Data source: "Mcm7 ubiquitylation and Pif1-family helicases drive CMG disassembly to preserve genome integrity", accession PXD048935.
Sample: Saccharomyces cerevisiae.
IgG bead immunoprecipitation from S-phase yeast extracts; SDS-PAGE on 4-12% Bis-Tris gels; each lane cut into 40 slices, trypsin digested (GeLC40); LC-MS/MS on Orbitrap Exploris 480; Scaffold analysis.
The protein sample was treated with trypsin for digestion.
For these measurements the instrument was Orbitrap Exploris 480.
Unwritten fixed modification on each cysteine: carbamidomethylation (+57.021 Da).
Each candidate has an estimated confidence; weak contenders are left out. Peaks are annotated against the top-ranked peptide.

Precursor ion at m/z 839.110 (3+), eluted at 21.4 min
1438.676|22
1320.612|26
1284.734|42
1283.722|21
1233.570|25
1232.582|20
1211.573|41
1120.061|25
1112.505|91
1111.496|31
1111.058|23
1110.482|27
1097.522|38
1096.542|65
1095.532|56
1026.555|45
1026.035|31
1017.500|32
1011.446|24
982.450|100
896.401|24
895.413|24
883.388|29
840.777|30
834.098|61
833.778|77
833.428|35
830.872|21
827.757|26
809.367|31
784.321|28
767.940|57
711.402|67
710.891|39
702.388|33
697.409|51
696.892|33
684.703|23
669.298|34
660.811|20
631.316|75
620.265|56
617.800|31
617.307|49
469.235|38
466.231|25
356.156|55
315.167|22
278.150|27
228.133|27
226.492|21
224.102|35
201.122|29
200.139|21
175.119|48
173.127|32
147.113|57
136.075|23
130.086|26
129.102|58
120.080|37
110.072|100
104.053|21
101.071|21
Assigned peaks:
147.113,y1 +K
278.150,y2 +M
466.231,y4 +ST
895.413,y8
982.450,y9 +S
1095.532,y10 +L
1232.582,y11 +H
1283.722,b11
710.891,b12++ +H
129.102,y1-H2O
130.086,y1-NH3
702.388,b12-NH3++
1111.058,b20-NH3++
833.428,parent-NH3+++
315.167,internal NLS
104.053,imm(M)
110.072,imm(H)
1096.542,y10 iso1
Possible peptides:
#1 RLSKLEEINLSHLSSLNDSTMK, highly likely, 90%
Formula: C106H183N31O37S; From protein: Protein DIA2 (DIA2, Q08496); Location: 615-636; Measured neutral mass: 2514.308 Da